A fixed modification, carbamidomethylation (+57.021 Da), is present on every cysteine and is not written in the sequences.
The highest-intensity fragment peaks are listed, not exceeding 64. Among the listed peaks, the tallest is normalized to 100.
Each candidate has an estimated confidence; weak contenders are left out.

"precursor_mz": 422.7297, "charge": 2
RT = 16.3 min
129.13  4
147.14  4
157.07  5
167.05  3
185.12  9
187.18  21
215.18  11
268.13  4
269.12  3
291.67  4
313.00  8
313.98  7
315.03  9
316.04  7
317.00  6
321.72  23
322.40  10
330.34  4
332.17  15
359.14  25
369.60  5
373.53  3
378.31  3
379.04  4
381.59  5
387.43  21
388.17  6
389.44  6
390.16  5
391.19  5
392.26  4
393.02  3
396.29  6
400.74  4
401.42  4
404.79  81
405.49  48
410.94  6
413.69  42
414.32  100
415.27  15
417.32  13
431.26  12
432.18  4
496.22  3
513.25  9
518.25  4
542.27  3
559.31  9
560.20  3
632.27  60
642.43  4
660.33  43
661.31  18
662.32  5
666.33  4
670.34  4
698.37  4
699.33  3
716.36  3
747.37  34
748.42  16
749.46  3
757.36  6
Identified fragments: 660.33 is y6+ | 413.69 is precursor-H2O++ | 747.37 is y7+ | 321.72 is y6-H2O++ | 661.31 is y6+ isotope | 748.42 is y7+ isotope | 332.17 is y3+ | 431.26 is y4+ | 559.31 is y5+ | 185.12 is b2+ | 513.25 is b5+ | 157.07 is a2+ | 129.13 is y1-H2O+ | 147.14 is y1+ | 432.18 is y4+ isotope | 670.34 is a7+ | 268.13 is b3-H2O+ | 642.43 is y6-H2O+ | 698.37 is b7+ | 560.20 is y5+ isotope | 167.05 is b2-H2O+ | 496.22 is b5-NH3+
Top hit: PSTQVGQK [very strong, 99%]
Mods: none
Elemental formula: C35H61N11O13
Theoretical neutral mass: 843.4450 Da
Precursor error: -0.2 ppm
Share of listed intensity explained: 33%
Bond coverage: 6 of 7
Source protein: Uncharacterized lipoprotein YdcL (ydcL, P64452)
Species: Escherichia coli
Order not shown by the fragments: G6-Q7

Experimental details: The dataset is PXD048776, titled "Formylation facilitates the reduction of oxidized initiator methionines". The sample material stems from Escherichia coli. The study asks how formylation or acetylation of initiator methionines affects their oxidation and their enzymatic reduction by methionine sulfoxide reductases. These two runs appear to be in vitro assays of a formylated MobB N-terminal substrate reduced by MsrA or by MsrB. Recorded for this sample: method: C18 nanoLC, Orbitrap Fusion Lumos, positive mode, DDA CID. The proteins underwent trypsin digestion. Fragmentation by CID. The fragment scans are low resolution (about ±0.5 m/z).